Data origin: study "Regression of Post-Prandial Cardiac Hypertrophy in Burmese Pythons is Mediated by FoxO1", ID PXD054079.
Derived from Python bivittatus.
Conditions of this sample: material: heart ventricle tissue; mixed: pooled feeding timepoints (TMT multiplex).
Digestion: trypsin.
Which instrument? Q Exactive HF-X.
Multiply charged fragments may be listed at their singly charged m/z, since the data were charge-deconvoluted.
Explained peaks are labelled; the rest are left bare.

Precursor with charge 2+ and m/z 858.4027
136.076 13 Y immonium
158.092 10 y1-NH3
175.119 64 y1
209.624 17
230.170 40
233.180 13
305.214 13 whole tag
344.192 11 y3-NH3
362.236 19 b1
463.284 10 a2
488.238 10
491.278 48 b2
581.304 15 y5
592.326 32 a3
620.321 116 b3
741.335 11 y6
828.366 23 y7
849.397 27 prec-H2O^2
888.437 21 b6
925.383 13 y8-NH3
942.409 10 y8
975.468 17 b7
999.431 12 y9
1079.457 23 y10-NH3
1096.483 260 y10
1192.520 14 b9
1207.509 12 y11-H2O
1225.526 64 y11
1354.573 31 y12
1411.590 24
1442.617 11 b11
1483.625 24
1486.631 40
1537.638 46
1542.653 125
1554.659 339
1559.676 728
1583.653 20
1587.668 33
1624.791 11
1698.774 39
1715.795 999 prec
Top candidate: [TMTpro]-GEEPGNSC[Carbamidomethyl]GYSVR
Estimated probability: 99%
Mass error: +0.2 ppm | Share of listed intensity explained: 56% | Source protein: RNA helicase (DHX9, A0A9F2MYJ5) | Residues: 82-94 | Species: Python bivittatus | Neutral mass: 1714.791 Da